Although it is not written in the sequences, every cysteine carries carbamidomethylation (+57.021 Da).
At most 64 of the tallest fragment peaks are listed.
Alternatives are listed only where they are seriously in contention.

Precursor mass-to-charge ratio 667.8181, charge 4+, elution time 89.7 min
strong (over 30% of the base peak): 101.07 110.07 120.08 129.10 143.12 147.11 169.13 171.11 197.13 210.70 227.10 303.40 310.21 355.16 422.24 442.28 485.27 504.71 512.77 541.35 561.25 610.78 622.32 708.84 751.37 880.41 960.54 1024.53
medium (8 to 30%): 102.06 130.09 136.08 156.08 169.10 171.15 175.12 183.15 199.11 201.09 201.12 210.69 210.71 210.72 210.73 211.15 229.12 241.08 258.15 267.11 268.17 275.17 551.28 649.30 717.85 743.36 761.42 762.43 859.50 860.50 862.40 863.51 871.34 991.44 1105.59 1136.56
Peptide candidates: {"HEETSTADHIVLTPEQEEAEFQK": "confident, 99%"}
Mods: none | Calculated mass: 2667.2300 Da | Error: +5.0 ppm | Explained intensity: 40% | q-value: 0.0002 | Protein's organism: Drosophila melanogaster | Observed mass: 2667.243 Da
Fragment ions: immonium Q (101.07), immonium E (102.06), immonium H (110.07), immonium F (120.08), y1-H2O (129.10), y1-NH3 (130.09), y1 (147.11), y2-NH3 (258.15), b2 (267.11), y2 (275.17), int(PEQ) (355.16), y3 (422.24), b9²⁺ (504.71), y4 (551.28), b10²⁺ (561.25), b11²⁺ (610.78), y5 (622.32), b13-H2O²⁺ (708.84), b13²⁺ (717.85), y6 (751.37), y7-H2O (862.40), b8 (871.34), y7 (880.41), y8-NH3 (991.44)

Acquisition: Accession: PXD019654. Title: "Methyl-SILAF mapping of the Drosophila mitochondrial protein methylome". The specimen is from Drosophila melanogaster. For digestion, trypsin was used. Fragmentation mode: HCD.